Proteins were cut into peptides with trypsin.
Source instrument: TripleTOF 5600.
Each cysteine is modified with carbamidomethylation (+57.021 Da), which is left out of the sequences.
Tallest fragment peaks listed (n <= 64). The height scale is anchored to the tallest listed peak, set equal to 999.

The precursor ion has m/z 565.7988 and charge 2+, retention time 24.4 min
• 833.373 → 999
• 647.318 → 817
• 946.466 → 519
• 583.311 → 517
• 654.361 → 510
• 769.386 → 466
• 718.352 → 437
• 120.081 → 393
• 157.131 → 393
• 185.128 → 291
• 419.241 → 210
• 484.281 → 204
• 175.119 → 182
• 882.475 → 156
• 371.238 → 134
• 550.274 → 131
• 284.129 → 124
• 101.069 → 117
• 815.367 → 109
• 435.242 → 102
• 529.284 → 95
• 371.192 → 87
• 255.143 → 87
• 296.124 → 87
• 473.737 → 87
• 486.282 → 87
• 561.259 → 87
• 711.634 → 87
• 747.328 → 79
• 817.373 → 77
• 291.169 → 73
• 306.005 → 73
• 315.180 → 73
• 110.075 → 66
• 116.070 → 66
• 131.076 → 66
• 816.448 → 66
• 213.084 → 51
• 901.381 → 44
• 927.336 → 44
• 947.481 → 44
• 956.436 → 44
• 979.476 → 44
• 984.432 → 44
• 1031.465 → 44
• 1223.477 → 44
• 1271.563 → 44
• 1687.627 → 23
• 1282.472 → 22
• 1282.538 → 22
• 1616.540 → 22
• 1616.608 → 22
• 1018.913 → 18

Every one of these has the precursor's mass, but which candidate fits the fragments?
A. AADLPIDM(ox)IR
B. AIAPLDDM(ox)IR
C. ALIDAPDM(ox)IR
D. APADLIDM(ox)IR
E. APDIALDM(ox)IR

Candidate C. Match counts for b and y ions: 4 for A, 6 for B, 10 for C, 3 for D and 4 for E.

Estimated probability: 99%
Fragment matches: 157.131 [a2]; 175.119 [y1]; 185.128 [b2]; 371.238 [y3-CH4SO]; 435.242 [y3]; 473.737 [y8²⁺]; 484.281 [b5]; 550.274 [y4]; 647.318 [y5]; 654.361 [y6-CH4SO]; 718.352 [y6]; 769.386 [y7-CH4SO]; 815.367 [y7-H2O]; 833.373 [y7]; 946.466 [y8]